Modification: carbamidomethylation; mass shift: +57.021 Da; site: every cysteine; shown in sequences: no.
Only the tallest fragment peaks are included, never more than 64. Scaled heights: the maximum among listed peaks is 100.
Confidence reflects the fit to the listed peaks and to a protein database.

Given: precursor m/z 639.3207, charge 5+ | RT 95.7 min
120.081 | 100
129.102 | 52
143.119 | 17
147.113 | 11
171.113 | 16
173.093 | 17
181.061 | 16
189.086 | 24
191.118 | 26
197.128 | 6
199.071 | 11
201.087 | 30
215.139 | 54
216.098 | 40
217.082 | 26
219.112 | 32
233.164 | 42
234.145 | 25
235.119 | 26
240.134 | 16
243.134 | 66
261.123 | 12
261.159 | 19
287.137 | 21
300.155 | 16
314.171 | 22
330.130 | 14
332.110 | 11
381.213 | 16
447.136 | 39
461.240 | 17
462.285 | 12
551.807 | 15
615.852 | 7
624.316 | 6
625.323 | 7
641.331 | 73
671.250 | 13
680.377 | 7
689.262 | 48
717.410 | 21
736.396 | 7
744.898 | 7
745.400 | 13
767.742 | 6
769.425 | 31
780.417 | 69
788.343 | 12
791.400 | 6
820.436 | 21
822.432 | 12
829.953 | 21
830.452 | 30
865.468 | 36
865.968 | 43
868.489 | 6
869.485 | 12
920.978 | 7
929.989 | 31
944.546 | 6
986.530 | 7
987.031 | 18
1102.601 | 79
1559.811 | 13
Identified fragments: 120.081 [immonium F]; 1102.601 [y(9)]; 641.331 [y(5)]; 780.417 [y(13)^2]; 243.134 [b(2)]; 215.139 [a(2)]; 129.102 [y(1)-18]; 689.262 [b(6)]; 865.968 [y(15)^2 13C]; 233.164 [internal FL-28]; 216.098 [internal SQ]; 447.136 [internal SEDD]; 865.468 [y(15)^2]; 219.112 [internal AF]; 929.989 [y(16)^2]; 769.425 [y(6)]; 830.452 [y(14)^2 13C]; 201.087 [internal EA]; 235.119 [internal PH]; 191.118 [internal AF-28]; 217.082 [internal ES]; 234.145 [y(2)]; 189.086 [internal ES-28]; 314.171 [internal LEA]; 287.137 [internal SQA]; 829.953 [y(14)^2]; 261.159 [internal FL]; 173.093 [internal EA-28]; 461.240 [internal AFLE]; 143.119 [internal AV-28]; 171.113 [internal AV]; 381.213 [y(3)]; 300.155 [internal EAV]; 551.807 [y(9)^2]; 330.130 [internal DDV]; 671.250 [b(6)-18]; 1559.811 [y(13)]; 261.123 [internal PY]; 462.285 [internal KPHV]; 332.110 [internal SED]; 147.113 [y(1)]; 199.071 [internal ES-18]; 615.852 [y(10)^2]; 680.377 [y(11)^2]; 920.978 [y(16)-18^2]; 986.530 [y(17)^2]; 744.898 [y(12)^2]; 868.489 [y(7)]
Proposed sequence: LESEDDVSQAFLEAVAEEKPHVKPYFSK (firm)
Mods: none
Formula: C144H218N34O48
Monoisotopic mass: 3191.5663 Da
Bonds covered: 17 of 27
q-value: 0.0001

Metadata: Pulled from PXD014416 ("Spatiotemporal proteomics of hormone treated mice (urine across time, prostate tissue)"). The specimen is from Mus musculus. Experimental condition: material: prostate; treatment: untreated; time: 8 weeks. Digestion was done with trypsin. Measured on Q Exactive (HCD).